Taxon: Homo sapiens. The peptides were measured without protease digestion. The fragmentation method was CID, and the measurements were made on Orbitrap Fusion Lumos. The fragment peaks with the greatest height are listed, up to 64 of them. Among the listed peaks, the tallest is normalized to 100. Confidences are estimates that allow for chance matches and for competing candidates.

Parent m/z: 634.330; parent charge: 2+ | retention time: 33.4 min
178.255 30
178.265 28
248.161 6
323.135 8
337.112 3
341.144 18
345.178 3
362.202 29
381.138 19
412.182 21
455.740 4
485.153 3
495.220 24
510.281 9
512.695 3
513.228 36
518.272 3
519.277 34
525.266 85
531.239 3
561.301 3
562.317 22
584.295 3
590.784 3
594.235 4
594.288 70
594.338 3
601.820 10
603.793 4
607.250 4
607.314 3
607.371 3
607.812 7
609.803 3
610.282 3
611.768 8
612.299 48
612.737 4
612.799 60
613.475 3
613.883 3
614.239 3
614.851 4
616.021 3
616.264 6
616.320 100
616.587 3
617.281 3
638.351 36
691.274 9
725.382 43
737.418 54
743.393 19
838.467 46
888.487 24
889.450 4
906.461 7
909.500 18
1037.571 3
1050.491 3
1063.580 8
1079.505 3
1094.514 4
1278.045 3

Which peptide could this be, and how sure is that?
#1 ETQATVIYNTK: almost certain, 99%

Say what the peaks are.
- y2+, 248.161
- b3-H2O+, 341.144
- y3-NH3+, 345.178
- y3+, 362.202
- b4-H2O+, 412.182
- y9-H2O++, 510.281
- b5-H2O+, 513.228
- y9++, 519.277
- y4+, 525.266
- b5+, 531.239
- y10-NH3++, 561.301
- b6-H2O+, 612.299
- y5+, 638.351
- b7-H2O+, 725.382
- y6+, 737.418
- b7+, 743.393
- y7+, 838.467
- b8+, 906.461
- y8+, 909.500
- y9+, 1037.571